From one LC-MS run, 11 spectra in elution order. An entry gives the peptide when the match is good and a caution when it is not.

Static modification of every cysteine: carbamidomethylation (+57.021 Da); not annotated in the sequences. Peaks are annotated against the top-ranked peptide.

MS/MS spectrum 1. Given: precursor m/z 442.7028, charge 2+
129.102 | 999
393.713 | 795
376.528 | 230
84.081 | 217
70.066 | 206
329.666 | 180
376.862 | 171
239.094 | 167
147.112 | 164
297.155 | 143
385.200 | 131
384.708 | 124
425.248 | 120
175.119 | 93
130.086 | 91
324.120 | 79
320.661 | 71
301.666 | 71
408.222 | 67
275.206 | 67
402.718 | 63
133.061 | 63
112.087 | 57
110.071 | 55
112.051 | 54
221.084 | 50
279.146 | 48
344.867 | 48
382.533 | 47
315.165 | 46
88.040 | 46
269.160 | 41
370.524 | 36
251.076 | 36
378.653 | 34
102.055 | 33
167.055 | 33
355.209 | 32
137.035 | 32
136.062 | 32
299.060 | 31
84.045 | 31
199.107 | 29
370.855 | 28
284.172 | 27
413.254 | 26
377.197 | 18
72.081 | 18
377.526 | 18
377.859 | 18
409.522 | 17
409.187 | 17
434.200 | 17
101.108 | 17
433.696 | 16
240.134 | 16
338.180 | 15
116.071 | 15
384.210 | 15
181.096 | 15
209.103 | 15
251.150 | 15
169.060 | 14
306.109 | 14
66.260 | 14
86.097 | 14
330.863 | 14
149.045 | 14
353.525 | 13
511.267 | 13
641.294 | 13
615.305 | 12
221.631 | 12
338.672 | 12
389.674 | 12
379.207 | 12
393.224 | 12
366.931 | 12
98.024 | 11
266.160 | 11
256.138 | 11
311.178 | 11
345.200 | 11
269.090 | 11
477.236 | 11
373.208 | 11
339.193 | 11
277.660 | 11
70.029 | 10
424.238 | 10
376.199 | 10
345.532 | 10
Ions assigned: none
Best match: not identified

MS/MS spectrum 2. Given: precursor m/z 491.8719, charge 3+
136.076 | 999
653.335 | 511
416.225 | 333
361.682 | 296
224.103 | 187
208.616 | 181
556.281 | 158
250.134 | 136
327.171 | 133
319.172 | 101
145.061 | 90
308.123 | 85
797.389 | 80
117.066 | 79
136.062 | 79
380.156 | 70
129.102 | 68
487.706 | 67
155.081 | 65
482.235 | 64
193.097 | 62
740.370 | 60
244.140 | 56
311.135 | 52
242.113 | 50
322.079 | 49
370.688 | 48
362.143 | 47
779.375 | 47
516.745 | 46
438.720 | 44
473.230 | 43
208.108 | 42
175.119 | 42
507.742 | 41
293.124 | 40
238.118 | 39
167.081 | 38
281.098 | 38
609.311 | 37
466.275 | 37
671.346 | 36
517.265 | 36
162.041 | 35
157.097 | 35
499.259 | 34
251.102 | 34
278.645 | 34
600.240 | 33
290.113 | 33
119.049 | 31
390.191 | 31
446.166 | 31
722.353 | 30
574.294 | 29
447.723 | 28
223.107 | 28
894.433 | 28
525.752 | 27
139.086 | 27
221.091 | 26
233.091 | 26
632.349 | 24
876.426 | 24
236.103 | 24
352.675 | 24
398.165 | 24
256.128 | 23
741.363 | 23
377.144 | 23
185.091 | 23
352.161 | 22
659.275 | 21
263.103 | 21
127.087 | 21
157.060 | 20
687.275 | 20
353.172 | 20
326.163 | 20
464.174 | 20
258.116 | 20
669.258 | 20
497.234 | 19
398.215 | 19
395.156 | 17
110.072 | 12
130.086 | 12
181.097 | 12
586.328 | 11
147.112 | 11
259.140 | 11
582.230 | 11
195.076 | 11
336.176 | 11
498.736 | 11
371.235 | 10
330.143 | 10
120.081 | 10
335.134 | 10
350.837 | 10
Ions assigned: 175.119 is y1; 319.172 is y3; 416.225 is y4; 208.616 is y4^2; 145.061 is b2; 308.123 is b3; 395.156 is b4; 244.140 is y2-H2O; 398.215 is y4-H2O; 499.259 is y5-H3PO4; 250.134 is y5-H3PO4^2; 556.281 is y6-H3PO4; 278.645 is y6-H3PO4^2; 653.335 is y7-H3PO4; 327.171 is y7-H3PO4^2; 740.370 is y8-H3PO4; 370.688 is y8-H3PO4^2; 797.389 is y9-H3PO4; 894.433 is y10-H3PO4; 447.723 is y10-H3PO4^2; 487.706 is y10-H2O^2; 290.113 is b3-H2O; 377.144 is b4-H2O; 464.174 is b5-H2O; 117.066 is a2; 127.087 is internal-PG-CO; 155.081 is internal-PG; 157.097 is internal-SP-CO; 167.081 is internal-SP-H2O; 185.091 is internal-SP; 193.097 is internal-GY-CO; 221.091 is internal-GY; 223.107 is internal-YS-CO; 224.103 is internal-SPG-H2O; 233.091 is internal-YS-H2O; 242.113 is internal-SPG; 251.102 is internal-YS; 136.076 is imm Y
Best match: SGYSSPGSPGT(+79.97)PGSR
Confidence in the match: 0.65
Other contenders: SGYSSPGS(+79.97)PGTPGSR, 0.35
The doubt is over which residue is modified.

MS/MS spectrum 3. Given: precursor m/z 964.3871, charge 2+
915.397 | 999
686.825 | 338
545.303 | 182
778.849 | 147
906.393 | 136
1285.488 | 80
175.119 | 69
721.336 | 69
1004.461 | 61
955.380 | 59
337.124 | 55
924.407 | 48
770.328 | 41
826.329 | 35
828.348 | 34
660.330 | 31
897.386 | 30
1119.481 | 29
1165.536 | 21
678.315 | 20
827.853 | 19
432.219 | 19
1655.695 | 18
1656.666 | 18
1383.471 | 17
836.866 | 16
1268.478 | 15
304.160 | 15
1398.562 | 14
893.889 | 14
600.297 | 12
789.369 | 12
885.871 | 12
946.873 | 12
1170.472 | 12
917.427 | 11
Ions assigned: 175.119 is y1; 304.160 is y2; 432.219 is y3; 545.303 is y4; 660.330 is y5; 789.369 is y6; 917.427 is y7; 1004.461 is y8; 1119.481 is y9; 686.825 is y11^2; 770.328 is y12^2; 1383.471 is b12; 678.315 is y11-NH3^2; 721.336 is y12-H3PO4^2; 778.849 is y13-H3PO4^2; 826.329 is b8-H3PO4; 1170.472 is b11-H3PO4; 1285.488 is b12-H3PO4; 1398.562 is b13-H3PO4; 1655.695 is b15-H3PO4; 828.348 is b15-H3PO4^2; 915.397 is p-H3PO4^2; 955.380 is p-H2O^2
Best match: GTDDS(+79.97)PRDSQEDLQER
Confidence in the match: 0.99
Precursor mass error: +0.2 ppm; Species: Macaca mulatta

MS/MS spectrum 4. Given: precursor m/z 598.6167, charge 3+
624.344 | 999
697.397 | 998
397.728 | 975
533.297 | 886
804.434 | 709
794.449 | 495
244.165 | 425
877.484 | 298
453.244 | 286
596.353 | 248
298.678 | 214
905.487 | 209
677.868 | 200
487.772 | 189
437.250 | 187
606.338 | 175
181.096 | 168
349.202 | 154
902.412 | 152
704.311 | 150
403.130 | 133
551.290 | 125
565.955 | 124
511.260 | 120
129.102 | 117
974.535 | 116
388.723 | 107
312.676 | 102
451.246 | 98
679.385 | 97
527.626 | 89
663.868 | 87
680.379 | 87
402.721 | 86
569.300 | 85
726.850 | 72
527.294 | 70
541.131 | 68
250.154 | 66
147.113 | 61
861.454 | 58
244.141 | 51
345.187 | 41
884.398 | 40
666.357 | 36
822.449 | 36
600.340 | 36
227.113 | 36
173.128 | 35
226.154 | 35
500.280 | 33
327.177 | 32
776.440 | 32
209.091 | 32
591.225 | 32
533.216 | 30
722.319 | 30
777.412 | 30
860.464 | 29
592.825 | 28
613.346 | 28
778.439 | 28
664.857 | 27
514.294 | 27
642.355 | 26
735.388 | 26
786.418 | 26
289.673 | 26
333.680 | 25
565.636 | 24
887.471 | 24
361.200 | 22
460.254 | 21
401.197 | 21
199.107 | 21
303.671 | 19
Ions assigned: 147.113 is y1; 244.165 is y2; 600.340 is y5; 697.397 is y6; 349.202 is y6^2; 794.449 is y7; 397.728 is y7^2; 244.141 is b2; 345.187 is b3; 722.319 is b6; 129.102 is y1-H2O; 226.154 is y2-H2O; 679.385 is y6-H2O; 776.440 is y7-H2O; 388.723 is y7-H2O^2; 877.484 is y8-H3PO4; 974.535 is y9-H3PO4; 487.772 is y9-H3PO4^2; 227.113 is b2-NH3; 327.177 is b3-H2O; 511.260 is b5-H3PO4; 591.225 is b5-H2O; 624.344 is b6-H3PO4; 704.311 is b6-H2O; 312.676 is b6-H3PO4^2; 361.200 is b7-H3PO4^2; 902.412 is b8-H3PO4; 726.850 is b13-H3PO4^2; 565.955 is p-H3PO4^3; 181.096 is internal-TP-H2O; 199.107 is internal-TP; 551.290 is internal-PPARE
Best match: SRTPS(+79.97)LPT(+79.97)PPAREPK
Confidence in the match: 0.70
Other contenders: SRT(+79.97)PSLPT(+79.97)PPAREPK, 0.30
The doubt is over which residue is modified.
Species: Macaca mulatta

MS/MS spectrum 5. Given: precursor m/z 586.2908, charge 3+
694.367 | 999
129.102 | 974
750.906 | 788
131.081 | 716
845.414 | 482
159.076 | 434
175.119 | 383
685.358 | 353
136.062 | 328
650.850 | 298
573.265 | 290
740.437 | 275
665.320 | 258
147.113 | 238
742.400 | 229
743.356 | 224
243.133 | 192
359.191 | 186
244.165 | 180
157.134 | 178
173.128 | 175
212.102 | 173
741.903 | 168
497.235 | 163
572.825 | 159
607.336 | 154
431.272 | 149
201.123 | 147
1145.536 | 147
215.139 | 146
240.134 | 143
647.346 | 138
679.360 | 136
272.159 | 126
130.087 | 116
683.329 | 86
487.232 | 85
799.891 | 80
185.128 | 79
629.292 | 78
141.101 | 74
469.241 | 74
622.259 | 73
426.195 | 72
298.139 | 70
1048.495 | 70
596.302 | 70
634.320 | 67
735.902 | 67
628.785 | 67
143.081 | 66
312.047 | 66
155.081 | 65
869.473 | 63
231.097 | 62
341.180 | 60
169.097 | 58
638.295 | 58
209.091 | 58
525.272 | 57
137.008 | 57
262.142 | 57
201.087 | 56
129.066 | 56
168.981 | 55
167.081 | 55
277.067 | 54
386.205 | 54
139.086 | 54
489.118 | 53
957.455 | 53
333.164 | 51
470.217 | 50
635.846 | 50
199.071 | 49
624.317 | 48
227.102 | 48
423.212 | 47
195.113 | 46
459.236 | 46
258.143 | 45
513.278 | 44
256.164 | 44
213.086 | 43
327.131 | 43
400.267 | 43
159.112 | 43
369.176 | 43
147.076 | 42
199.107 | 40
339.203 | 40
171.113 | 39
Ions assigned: 175.119 is y1; 431.272 is y4; 647.346 is y6; 572.825 is y10^2; 743.356 is y13^2; 799.891 is y14^2; 159.076 is b2; 272.159 is b3; 359.191 is b4; 607.336 is y11-H3PO4^2; 650.850 is y12-H3PO4^2; 694.367 is y13-H3PO4^2; 750.906 is y14-H3PO4^2; 341.180 is b4-H2O; 131.081 is a2; 244.165 is a3; 386.205 is internal-EAGK
Best match: SALSSS(+79.97)LRDLSEAGKR
Confidence in the match: 0.95
Precursor mass error: -0.6 ppm

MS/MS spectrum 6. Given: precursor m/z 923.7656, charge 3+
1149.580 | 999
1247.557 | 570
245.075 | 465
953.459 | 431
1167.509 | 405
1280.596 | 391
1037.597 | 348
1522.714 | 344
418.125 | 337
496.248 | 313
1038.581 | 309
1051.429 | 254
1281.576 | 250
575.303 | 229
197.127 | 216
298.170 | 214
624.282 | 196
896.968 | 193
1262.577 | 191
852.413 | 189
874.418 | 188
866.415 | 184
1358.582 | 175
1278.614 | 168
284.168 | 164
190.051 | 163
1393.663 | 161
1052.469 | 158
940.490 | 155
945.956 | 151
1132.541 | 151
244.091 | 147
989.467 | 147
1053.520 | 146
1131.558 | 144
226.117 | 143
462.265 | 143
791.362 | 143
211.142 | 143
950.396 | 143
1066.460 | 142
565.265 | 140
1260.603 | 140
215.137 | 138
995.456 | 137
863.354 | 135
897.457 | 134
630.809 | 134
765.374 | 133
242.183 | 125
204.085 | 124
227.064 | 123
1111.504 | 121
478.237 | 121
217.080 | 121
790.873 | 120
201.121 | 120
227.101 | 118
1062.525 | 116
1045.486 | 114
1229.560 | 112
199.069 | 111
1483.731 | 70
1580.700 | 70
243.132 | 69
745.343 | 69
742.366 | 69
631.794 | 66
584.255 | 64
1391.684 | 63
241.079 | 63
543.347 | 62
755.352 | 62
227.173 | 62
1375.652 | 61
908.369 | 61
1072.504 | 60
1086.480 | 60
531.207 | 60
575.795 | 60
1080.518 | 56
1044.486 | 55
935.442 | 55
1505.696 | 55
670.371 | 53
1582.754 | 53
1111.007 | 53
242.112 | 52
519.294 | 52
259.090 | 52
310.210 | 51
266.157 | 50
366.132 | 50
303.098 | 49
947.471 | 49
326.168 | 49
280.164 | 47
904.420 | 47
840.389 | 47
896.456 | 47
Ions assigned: 284.168 is y2; 496.248 is y4; 863.354 is y7; 950.396 is y8; 1051.429 is y9; 1247.557 is y11; 624.282 is y11^2; 852.413 is y15^2; 242.183 is b2; 745.343 is b7; 1066.460 is b10; 1167.509 is b11; 584.255 is b11^2; 1280.596 is b12; 1393.663 is b13; 1522.714 is b14; 266.157 is y2-H2O; 478.237 is y4-H2O; 565.265 is y5-H3PO4; 765.374 is y7-H3PO4; 953.459 is y9-H3PO4; 1149.580 is y11-H3PO4; 1229.560 is y11-H2O; 575.303 is y11-H3PO4^2; 1278.614 is y12-H3PO4; 1358.582 is y12-H2O; 1391.684 is y13-H3PO4; 1262.577 is b12-H2O; 631.794 is b12-H2O^2; 1375.652 is b13-H2O; 1505.696 is b14-NH3; 1045.486 is b20-NH3^2; 197.127 is internal-PV; 199.069 is internal-SE-H2O; 201.121 is internal-VT; 215.137 is internal-TL; 217.080 is internal-SE; 227.101 is internal-EP; 227.173 is internal-LL; 243.132 is internal-LE; 326.168 is internal-EPV
Best match: LKSEGDDYSATLLEPVTSSLS(+79.97)PDHK
Confidence in the match: 0.98
Precursor mass error: -1.6 ppm

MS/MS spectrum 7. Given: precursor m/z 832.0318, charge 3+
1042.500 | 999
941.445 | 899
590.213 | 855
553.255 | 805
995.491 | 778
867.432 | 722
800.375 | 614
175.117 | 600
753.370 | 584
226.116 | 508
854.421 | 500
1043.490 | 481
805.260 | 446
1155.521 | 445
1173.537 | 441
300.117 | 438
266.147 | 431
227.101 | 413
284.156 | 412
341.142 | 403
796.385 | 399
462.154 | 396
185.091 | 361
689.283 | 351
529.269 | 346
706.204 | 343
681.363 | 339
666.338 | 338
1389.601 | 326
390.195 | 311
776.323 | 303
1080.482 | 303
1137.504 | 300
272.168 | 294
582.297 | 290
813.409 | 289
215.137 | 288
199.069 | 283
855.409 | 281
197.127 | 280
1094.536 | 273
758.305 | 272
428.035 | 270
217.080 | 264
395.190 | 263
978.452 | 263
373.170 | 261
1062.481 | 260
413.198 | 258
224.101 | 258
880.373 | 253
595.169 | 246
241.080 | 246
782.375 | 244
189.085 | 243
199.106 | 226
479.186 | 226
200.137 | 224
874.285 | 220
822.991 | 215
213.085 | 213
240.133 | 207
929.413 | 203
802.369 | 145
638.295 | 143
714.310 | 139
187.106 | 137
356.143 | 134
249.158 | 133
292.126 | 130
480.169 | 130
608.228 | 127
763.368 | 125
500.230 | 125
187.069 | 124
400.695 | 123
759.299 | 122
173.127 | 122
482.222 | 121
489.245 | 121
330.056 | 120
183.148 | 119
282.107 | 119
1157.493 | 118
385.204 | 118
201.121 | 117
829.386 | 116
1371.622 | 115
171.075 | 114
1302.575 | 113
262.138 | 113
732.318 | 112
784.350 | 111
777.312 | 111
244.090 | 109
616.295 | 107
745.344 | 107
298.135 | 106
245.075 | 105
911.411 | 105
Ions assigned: 262.138 is y2; 390.195 is y3; 553.255 is y4; 666.338 is y5; 753.370 is y6; 854.421 is y7; 941.445 is y8; 1042.500 is y9; 1173.537 is y10; 1302.575 is y11; 1389.601 is y12; 595.169 is b5; 373.170 is y3-NH3; 1155.521 is y10-H2O; 784.350 is y14-H2O^2; 199.069 is b2-NH3; 706.204 is b6-NH3; 805.260 is b7-NH3; 266.147 is internal-VSP-H2O; 284.156 is internal-VSP; 341.142 is internal-PDQ; 413.198 is internal-PVSE
Best match: QSS(+79.97)PDQVSPVSEMTSTSLYQDK
Confidence in the match: 0.90
Other contenders: QS(+79.97)SPDQVSPVSEMTSTSLYQDK, 0.05
The doubt is over which residue is modified.
Precursor mass error: +4.7 ppm

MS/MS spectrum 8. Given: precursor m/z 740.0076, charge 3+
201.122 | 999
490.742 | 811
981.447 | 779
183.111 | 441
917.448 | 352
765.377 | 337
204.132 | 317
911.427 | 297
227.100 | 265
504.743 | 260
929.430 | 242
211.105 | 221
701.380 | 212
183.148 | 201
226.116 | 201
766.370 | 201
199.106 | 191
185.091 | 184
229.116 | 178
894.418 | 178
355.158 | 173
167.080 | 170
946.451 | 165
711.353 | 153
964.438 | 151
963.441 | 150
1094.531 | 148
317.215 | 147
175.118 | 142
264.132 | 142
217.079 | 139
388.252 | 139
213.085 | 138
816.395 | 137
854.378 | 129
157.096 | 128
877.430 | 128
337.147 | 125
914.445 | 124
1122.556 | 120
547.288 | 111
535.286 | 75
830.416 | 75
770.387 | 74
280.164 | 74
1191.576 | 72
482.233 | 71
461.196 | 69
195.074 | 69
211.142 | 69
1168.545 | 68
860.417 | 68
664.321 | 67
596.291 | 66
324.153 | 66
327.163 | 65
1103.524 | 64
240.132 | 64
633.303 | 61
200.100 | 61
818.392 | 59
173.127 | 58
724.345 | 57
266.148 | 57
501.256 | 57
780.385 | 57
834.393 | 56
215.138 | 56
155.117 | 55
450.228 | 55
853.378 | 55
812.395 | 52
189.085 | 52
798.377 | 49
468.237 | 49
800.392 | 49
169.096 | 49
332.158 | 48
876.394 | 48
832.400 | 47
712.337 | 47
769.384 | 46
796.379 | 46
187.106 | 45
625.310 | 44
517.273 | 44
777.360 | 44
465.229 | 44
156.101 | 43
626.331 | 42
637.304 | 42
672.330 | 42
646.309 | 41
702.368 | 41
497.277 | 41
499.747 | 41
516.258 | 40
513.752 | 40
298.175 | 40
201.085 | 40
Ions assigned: 204.132 is y2; 317.215 is y3; 388.252 is y4; 535.286 is y5; 664.321 is y6; 765.377 is y7; 894.418 is y8; 981.447 is y9; 1094.531 is y10; 1191.576 is y11; 596.291 is y11^2; 229.116 is b2; 860.417 is b8; 187.106 is y2-NH3; 646.309 is y6-H2O; 324.153 is y6-NH3^2; 701.380 is y7-CH4SO; 830.416 is y8-CH4SO; 876.394 is y8-H2O; 917.448 is y9-CH4SO; 963.441 is y9-H2O; 946.451 is y18-H3PO4^2; 211.105 is b2-H2O; 355.158 is b4-H2O; 468.237 is b5-H2O; 711.353 is b7-H2O; 712.337 is b7-NH3; 929.430 is b9-H3PO4; 513.752 is b10-H3PO4^2; 201.122 is a2; 280.164 is internal-PLS-H2O; 298.175 is internal-PLS; 332.158 is internal-M(+15.99)AL; 964.438 is y9-H2O+i
Best match: EVGSLKDMS(+79.97)PLSETEM(+15.99)ALGK
Confidence in the match: 0.90
Other contenders: EVGS(+79.97)LKDMSPLSETEM(+15.99)ALGK, 0.05
The doubt is over which residue is modified.
Precursor mass error: +2.9 ppm

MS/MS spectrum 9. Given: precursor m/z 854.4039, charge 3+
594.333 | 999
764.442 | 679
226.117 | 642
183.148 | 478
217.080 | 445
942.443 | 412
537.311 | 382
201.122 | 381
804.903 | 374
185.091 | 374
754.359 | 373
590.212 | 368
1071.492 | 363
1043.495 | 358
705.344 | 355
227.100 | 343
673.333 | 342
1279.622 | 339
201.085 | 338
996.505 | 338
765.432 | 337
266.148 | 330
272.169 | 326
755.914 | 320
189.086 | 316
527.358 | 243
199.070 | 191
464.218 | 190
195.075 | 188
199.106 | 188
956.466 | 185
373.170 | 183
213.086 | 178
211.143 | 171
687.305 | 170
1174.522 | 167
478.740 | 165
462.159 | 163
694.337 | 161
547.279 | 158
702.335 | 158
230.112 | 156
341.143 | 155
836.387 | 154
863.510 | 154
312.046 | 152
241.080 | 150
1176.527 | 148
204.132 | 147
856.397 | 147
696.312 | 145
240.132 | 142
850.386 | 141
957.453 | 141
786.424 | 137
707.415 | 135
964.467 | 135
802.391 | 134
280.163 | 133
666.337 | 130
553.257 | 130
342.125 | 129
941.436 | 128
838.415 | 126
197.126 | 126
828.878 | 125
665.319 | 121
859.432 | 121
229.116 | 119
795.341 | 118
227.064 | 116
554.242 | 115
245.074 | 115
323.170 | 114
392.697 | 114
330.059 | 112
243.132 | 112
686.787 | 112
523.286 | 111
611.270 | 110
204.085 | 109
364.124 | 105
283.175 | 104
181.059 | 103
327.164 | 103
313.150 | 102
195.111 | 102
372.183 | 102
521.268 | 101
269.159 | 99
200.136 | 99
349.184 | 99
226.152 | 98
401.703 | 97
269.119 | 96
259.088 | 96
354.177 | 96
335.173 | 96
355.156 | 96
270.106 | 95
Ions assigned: 272.169 is y2; 537.311 is y5; 269.159 is y5^2; 594.333 is y6; 707.415 is y7; 764.442 is y8; 863.510 is y9; 1279.622 is y13; 754.359 is y15^2; 804.903 is y16^2; 673.333 is b6; 786.424 is b7; 478.740 is b9-H3PO4^2; 850.386 is b16-H3PO4^2; 266.148 is internal-PPA; 323.170 is internal-GPPA
Best match: RNSPAFLS(+79.97)TDLGDEDVGLGPPAPR
Confidence in the match: 0.70
Other contenders: RNSPAFLST(+79.97)DLGDEDVGLGPPAPR, 0.20
The doubt is over which residue is modified.

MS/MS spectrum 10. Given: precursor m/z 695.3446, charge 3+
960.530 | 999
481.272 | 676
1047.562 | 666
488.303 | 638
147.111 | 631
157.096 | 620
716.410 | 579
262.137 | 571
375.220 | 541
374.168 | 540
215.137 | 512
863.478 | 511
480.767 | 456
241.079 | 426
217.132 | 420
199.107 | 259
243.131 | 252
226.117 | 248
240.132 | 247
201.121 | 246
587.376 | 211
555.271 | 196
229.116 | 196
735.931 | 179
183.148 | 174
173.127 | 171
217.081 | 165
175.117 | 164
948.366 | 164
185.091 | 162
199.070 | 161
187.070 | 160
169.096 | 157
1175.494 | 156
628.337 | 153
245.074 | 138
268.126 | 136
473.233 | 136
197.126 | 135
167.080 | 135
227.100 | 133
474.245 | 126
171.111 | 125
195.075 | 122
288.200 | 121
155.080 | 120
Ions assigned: none
Best match: no reliable match

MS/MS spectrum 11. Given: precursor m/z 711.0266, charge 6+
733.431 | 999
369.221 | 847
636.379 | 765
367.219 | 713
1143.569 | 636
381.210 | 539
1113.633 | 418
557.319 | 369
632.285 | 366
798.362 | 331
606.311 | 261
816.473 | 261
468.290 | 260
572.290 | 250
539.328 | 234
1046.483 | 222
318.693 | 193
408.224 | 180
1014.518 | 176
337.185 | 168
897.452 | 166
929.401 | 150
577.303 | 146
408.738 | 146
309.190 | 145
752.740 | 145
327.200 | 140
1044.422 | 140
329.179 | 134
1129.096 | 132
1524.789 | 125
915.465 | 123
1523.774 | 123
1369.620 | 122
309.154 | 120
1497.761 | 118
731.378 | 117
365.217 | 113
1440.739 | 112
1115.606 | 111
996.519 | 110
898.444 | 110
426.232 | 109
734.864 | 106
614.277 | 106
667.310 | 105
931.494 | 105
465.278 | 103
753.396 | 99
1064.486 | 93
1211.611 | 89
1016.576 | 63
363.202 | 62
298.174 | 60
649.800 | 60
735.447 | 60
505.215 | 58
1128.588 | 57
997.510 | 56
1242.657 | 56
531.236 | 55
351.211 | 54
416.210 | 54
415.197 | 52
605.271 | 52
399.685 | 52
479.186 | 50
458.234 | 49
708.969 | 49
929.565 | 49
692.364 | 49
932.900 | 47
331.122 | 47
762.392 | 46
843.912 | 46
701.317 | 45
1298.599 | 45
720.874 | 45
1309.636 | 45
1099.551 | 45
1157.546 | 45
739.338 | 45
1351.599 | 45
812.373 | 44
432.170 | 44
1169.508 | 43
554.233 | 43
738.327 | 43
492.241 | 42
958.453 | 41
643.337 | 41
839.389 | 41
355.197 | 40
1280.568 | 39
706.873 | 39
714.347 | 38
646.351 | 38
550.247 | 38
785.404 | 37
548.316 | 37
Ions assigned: none
Best match: unknown

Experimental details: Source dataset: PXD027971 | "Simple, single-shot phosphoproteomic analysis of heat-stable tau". The study's record names Macaca mulatta and Rattus norvegicus. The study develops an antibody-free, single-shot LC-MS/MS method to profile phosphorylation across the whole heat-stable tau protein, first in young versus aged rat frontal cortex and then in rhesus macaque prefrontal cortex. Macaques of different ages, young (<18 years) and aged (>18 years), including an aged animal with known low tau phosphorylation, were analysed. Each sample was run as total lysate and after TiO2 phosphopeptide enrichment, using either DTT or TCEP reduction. Experimental condition: material: dorsolateral prefrontal cortex; time: 7 years of age; age group: young; extract: heat-stable fraction, TiO2 phosphopeptide enrichment. The protease here was trypsin. Spectra from Q Exactive.